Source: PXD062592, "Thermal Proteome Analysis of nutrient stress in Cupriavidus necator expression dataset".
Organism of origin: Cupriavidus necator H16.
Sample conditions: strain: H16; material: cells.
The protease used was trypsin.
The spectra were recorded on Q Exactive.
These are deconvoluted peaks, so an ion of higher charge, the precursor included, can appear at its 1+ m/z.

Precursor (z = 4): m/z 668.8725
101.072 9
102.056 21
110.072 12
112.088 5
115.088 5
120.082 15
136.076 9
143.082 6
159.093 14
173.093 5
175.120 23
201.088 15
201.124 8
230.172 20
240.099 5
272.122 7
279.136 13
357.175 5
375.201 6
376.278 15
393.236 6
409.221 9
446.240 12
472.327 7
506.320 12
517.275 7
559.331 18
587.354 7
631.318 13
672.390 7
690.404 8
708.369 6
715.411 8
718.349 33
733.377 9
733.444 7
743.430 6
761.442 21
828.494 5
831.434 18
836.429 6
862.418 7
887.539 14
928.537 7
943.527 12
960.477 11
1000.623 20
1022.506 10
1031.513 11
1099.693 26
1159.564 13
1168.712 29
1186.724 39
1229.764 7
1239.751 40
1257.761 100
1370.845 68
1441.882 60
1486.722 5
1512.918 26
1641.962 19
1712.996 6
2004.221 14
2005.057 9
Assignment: (tmt)-NK(tmt)GELVSAIAAEAELSNAAAER [99%]
Modified residues: a TMT 6/10/11-plex tag on the N-terminus and a TMT 6/10/11-plex tag on K2
Monoisotopic mass: 2671.4547 Da
Error: +2.3 ppm
Share of listed intensity explained: 68%
Backbone bonds with an ion: 17 of 21
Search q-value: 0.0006
From protein: DNA-binding protein HU family (hupB3, Q0K1U9)
Protein positions: 2-23
Species: Cupriavidus necator
Peak annotations:
175.120 y1
375.201 y3
446.240 y4
517.275 y5
631.318 y6
718.349 y7
831.434 y8
960.477 y9
1031.513 y10
708.369 y14++
887.539 b4
1000.623 b5
1099.693 b6
1186.724 b7
1257.761 b8
1370.845 b9
1441.882 b10
1512.918 b11
1641.962 b12
1712.996 b13
1168.712 b7-H2O
1239.751 b8-H2O
1229.764 a8
115.088 internal AA-CO
143.082 internal AA
173.093 internal AE-CO
201.088 internal AE
201.124 internal LS
102.056 immonium E
112.088 immonium R-NH3
230.172 cleaved tag